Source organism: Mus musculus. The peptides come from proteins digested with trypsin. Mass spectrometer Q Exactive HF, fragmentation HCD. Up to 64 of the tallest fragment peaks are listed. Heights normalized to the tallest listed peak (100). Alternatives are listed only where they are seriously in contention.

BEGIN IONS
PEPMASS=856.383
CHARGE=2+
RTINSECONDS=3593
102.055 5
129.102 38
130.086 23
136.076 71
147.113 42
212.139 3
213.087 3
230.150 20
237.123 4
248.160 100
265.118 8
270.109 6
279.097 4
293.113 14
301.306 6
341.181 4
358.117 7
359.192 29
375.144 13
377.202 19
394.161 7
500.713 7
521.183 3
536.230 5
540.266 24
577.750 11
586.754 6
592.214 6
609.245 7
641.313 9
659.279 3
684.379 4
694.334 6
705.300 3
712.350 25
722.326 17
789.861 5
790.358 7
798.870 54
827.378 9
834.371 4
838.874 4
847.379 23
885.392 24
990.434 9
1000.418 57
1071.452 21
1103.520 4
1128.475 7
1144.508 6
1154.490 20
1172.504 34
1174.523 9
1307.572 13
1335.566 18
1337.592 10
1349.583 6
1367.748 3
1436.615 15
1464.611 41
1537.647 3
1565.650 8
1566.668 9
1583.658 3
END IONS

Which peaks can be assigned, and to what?
102.055 immonium E, 129.102 y1-H2O+, 130.086 y1-NH3+, 136.076 immonium Y, 147.113 y1+, 230.150 y2-H2O+, 237.123 int TY-CO, 248.160 y2+, 265.118 int TY, 279.097 int YD, 293.113 int YE, 358.117 b3-NH3+, 359.192 y3-H2O+, 375.144 b3+, 377.202 y3+, 394.161 int TYE, 500.713 b8++, 521.183 b4-NH3+, 536.230 b9++, 540.266 y4+, 577.750 b10-H2O++, 586.754 b10++, 592.214 b5-NH3+, 609.245 b5+, 641.313 y5+, 659.279 b11-H2O++, 694.334 y6-H2O+, 705.300 b6-NH3+, 712.350 y6+, 722.326 b6+, 789.861 y13-H2O++, 790.358 y13-NH3++, 798.870 y13++, 827.378 y7+, 847.379 prec-H2O++, 885.392 b7+, 990.434 y8+, 1000.418 b8+, 1071.452 b9+, 1103.520 y9+, 1144.508 a10+, 1154.490 b10-H2O+, 1172.504 b10+, 1307.572 a11+, 1335.566 b11+, 1436.615 a12+, 1464.611 b12+, 1565.650 b13+

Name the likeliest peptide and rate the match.
DCRYALYDATYETK
Assignment confidence: near certain, 99%

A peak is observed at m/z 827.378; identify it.
m/z 827.378 = y7+; the last 7 residues (DATYETK), charge 1+.